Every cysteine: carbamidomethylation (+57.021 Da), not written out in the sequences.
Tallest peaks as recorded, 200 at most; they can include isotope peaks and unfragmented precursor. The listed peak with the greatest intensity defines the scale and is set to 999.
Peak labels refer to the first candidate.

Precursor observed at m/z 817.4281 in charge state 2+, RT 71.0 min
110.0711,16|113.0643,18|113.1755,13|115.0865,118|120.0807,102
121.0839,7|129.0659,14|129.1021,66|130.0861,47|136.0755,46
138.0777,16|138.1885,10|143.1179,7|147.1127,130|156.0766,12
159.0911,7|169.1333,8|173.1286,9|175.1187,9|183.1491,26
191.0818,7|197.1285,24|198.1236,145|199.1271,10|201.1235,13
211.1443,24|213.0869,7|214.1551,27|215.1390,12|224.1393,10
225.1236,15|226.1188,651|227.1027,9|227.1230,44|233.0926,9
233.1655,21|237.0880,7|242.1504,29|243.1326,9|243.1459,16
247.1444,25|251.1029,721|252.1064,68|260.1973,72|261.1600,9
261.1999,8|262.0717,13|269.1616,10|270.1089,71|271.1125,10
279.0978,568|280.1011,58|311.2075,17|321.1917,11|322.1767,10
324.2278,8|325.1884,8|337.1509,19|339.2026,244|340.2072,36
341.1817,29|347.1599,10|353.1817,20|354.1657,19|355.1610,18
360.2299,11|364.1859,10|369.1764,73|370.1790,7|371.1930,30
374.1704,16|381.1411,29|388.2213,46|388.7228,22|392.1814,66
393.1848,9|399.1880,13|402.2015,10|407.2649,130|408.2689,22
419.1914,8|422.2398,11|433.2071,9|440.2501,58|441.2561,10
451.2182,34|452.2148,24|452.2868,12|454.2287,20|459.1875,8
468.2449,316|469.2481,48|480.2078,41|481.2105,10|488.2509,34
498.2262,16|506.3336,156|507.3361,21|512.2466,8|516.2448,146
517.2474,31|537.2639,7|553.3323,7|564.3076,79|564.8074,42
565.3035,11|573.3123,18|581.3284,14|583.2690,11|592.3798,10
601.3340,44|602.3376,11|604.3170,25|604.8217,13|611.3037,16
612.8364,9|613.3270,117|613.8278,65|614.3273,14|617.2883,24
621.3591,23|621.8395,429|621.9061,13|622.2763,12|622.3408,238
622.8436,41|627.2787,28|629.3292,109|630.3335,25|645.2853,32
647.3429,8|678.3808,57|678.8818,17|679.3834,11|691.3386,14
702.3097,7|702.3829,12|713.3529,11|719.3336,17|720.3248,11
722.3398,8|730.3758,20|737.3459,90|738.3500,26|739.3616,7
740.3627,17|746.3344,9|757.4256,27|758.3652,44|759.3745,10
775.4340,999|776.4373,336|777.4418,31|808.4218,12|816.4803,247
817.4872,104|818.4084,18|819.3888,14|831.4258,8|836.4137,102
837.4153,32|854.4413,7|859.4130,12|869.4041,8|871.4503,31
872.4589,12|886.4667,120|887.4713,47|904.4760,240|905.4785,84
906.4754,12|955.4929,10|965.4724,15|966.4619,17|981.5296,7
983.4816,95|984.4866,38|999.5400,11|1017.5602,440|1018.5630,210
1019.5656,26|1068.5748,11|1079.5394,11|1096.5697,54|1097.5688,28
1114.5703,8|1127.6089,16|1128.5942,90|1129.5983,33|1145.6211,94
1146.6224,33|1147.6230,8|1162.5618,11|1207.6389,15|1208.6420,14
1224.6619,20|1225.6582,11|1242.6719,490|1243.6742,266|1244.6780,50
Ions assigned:
120.0807,imm(F)
121.0839,imm(F) 13C
129.1021,y1-H2O
130.0861,y1-NH3
136.0755,imm(Y)
147.1127,y1
183.1491,int LP-CO
198.1236,int PQ-CO
199.1271,int PQ-CO 13C
211.1443,int LP
214.1551,int QL-CO
215.1390,int LE-CO
225.1236,int LE-H2O
226.1188,int PQ
227.1027,int EP
227.1230,int PQ 13C
233.1655,int FI-CO
242.1504,int QL
243.1326,int LE
247.1444,int VF
251.1029,a2
252.1064,a2 13C
260.1973,y2
261.1600,int FI
261.1999,y2 13C
270.1089,int PGD
271.1125,int PGD 13C
279.0978,b2
280.1011,b2 13C
339.2026,int LPQ
340.2072,int LPQ 13C
353.1817,int QLE-H2O
360.2299,int VFI
364.1859,a3
369.1764,int PGDV
370.1790,int PGDV 13C
371.1930,int QLE
374.1704,b3-H2O
388.2213,y7²⁺
388.7228,y7²⁺ 13C
392.1814,b3
393.1848,b3 13C
407.2649,y3
408.2689,y3 13C
419.1914,int GDVF
452.2868,int LPQL
468.2449,int PQLE
469.2481,int PQLE 13C
506.3336,y4
507.3361,y4 13C
516.2448,int PGDVF
517.2474,int PGDVF 13C
564.3076,y10-H2O²⁺
564.8074,y10-H2O²⁺ 13C
573.3123,y10²⁺
612.8364,y11-H2O²⁺
613.3270,y11-NH3²⁺
613.8278,y11-NH3²⁺ 13C
614.3273,y11-NH3²⁺ 13C2
617.2883,b5
621.3591,y5
621.8395,y11²⁺
622.3408,y11²⁺ 13C
622.8436,y11²⁺ 13C2
629.3292,int PGDVFI
630.3335,int PGDVFI 13C
678.3808,y6
679.3834,y6 13C
702.3829,a6
713.3529,b6-NH3
730.3758,b6
757.4256,y7-H2O
775.4340,y7
776.4373,y7 13C
777.4418,y7 13C2
808.4218,precursor-H2O²⁺
831.4258,a7
859.4130,b7
886.4667,y8-H2O
887.4713,y8-H2O 13C
904.4760,y8
905.4785,y8 13C
906.4754,y8 13C2
1017.5602,y9
1018.5630,y9 13C
1019.5656,y9 13C2
1127.6089,y10-H2O
1128.5942,y10-NH3
1129.5983,y10-NH3 13C
1145.6211,y10
1146.6224,y10 13C
1147.6230,y10 13C2
1224.6619,y11-H2O
1225.6582,y11-H2O 13C
1242.6719,y11
1243.6742,y11 13C
1244.6780,y11 13C2
Possible identities:
#1 DYLPQLEPGDVFIK (0.99)
Elemental formula: C77H116N16O23 | Precursor error: +1.1 ppm | Matched intensity: 80% | Bond coverage: 12 of 13 | Order not fixed by the main ion series: D1-Y2

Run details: The enzyme used for digestion was trypsin. Acquired on Orbitrap Exploris 480 with HCD.